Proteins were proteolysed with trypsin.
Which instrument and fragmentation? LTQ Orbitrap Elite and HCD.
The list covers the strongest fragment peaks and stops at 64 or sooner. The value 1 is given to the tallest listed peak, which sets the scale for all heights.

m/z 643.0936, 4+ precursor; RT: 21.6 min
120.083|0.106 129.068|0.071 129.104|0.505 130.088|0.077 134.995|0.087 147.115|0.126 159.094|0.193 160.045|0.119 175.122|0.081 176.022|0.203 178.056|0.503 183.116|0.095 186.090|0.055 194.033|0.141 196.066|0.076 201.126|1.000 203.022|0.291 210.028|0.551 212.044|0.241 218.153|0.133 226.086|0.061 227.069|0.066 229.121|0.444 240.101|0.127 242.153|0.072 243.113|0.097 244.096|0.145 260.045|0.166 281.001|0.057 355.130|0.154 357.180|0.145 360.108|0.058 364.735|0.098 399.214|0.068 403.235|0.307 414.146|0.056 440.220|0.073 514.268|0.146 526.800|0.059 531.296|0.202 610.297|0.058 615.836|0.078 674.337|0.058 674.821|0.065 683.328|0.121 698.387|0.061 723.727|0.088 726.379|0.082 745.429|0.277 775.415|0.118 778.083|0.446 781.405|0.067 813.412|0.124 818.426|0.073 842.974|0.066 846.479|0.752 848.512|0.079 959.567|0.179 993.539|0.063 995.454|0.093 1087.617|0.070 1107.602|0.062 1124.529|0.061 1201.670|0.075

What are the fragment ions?
147.115 = y1 | 218.153 = y2 | 403.235 = y4 | 531.296 = y5 | 745.429 = y7 | 846.479 = y8 | 959.567 = y9 | 1087.617 = y10 | 1201.670 = y11 | 842.974 = y15++ | 229.121 = b2 | 357.180 = b3 | 129.104 = y1-H2O | 130.088 = y1-NH3 | 514.268 = y5-NH3 | 201.126 = a2 | 186.090 = int QG | 242.153 = int QI | 243.113 = int NQ | 244.096 = int QD | 120.083 = immonium F | 159.094 = immonium W

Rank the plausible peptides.
VEQDLWNHAFKNQITTLQGQAK
Assignment confidence: 0.90

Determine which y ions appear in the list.
y1, y2, y4, y5, y7, y8, y9, y10, y11 and y15.